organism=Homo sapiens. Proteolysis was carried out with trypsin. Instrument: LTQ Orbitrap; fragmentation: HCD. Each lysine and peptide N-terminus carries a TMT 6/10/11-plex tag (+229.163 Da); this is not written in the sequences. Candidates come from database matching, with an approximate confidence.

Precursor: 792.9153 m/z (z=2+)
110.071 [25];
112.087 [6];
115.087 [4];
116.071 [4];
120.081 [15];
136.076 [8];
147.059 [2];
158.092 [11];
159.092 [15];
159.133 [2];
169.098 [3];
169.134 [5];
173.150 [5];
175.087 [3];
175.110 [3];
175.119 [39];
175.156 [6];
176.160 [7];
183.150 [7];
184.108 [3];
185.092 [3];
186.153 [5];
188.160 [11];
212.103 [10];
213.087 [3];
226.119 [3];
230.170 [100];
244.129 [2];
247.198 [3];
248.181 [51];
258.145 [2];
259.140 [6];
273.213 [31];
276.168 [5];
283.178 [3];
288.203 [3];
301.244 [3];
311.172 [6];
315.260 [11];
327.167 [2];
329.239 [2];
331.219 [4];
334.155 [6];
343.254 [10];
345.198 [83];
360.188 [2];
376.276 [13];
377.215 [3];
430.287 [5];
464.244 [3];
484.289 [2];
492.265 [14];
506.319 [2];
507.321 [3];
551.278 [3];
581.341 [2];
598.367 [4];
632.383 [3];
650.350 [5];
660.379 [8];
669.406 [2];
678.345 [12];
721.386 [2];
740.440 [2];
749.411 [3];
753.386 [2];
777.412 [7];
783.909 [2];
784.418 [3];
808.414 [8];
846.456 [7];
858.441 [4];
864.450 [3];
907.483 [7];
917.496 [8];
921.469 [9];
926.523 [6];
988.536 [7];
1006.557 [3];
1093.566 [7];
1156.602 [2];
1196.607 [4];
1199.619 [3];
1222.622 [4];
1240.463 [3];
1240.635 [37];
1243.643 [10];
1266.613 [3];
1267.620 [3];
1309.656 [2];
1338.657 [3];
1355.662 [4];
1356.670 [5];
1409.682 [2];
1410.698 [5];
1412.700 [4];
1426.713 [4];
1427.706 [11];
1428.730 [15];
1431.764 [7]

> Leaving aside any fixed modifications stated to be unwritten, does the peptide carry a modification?
Yep: deamidation on N1.

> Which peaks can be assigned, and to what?
175.119 (y1+ +R); 276.168 (y2+ +T); 377.215 (y3+ +T); 464.244 (y4+ +S); 551.278 (y5+ +S); 721.386 (y7+ +GL); 808.414 (y8+ +S); 907.483 (y9+ +V); 1093.566 (y10+ +W); 1240.635 (y11+ +F); 345.198 (b1+ +N[Deamidated]); 492.265 (b2+ +F); 678.345 (b3+ +W); 777.412 (b4+ +V); 864.450 (b5+ +S); 921.469 (b6+ +G); 1309.656 (b10+); 1410.698 (b11+ +T); 158.092 (y1-NH3+); 259.140 (y2-NH3+); 360.188 (y3-NH3+); 1222.622 (y11-H2O+); 650.350 (a3+); 783.909 (p-H2O++); 226.119 (internal VSG-H2O); 244.129 (internal VSG); 258.145 (internal SGL); 112.087 (imm R-NH3); 120.081 (imm F); 159.092 (imm W); 230.170 (whole tag)

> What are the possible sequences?
N[Deamidated]FWVSGLSSTTR 99%

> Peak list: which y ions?
y1, y2, y3, y4, y5, y7, y8, y9, y10 and y11.

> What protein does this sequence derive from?
Scaffold attachment factor B1 (SAFB, Q15424), residues 407 to 418.